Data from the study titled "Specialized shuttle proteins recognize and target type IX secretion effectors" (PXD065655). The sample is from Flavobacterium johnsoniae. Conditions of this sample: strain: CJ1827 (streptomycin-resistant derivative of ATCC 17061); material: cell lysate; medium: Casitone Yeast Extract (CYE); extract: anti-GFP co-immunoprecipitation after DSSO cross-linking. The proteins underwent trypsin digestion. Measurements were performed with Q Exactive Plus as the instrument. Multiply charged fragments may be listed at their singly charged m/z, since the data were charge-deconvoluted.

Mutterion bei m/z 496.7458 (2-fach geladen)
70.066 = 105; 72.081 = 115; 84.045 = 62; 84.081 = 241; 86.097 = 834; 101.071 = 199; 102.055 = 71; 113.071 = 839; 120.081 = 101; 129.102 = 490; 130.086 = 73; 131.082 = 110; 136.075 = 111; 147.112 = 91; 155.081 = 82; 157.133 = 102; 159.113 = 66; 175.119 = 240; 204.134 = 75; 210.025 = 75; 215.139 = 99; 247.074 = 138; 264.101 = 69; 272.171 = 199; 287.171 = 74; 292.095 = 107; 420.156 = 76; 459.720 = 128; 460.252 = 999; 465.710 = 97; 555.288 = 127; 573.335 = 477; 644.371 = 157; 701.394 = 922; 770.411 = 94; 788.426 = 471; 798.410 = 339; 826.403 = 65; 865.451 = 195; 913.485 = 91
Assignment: [+57.0215]-M[+15.9949]SGAIGVER (prob. 90%)
PTMs: carbamidomethylation on the N-terminus and oxidation on M1
Calculated mass: 991.4757 Da
Intensity explained: 53%
Cleavages seen: 6 of 8
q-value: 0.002
Observed mass: 991.477 Da
Peak identities:
70.066 = 105 = ?; 72.081 = 115 = immonium V; 84.045 = 62 = immonium E-H2O; 84.081 = 241 = ?; 86.097 = 834 = immonium L/I; 101.071 = 199 = ?; 102.055 = 71 = immonium E; 113.071 = 839 = ?; 120.081 = 101 = ?; 129.102 = 490 = ?; 130.086 = 73 = ?; 131.082 = 110 = ?; 136.075 = 111 = ?; 147.112 = 91 = ?; 155.081 = 82 = ?; 157.133 = 102 = ?; 159.113 = 66 = ?; 175.119 = 240 = y1; 204.134 = 75 = ?; 210.025 = 75 = ?; 215.139 = 99 = ?; 247.074 = 138 = ?; 264.101 = 69 = a2; 272.171 = 199 = ?; 287.171 = 74 = y5²⁺; 292.095 = 107 = b2; 420.156 = 76 = b4; 459.720 = 128 = ?; 460.252 = 999 = y4; 465.710 = 97 = ?; 555.288 = 127 = ?; 573.335 = 477 = y5; 644.371 = 157 = y6; 701.394 = 922 = y7; 770.411 = 94 = y8-H2O; 788.426 = 471 = y8; 798.410 = 339 = ?; 826.403 = 65 = ?; 865.451 = 195 = ?; 913.485 = 91 = ?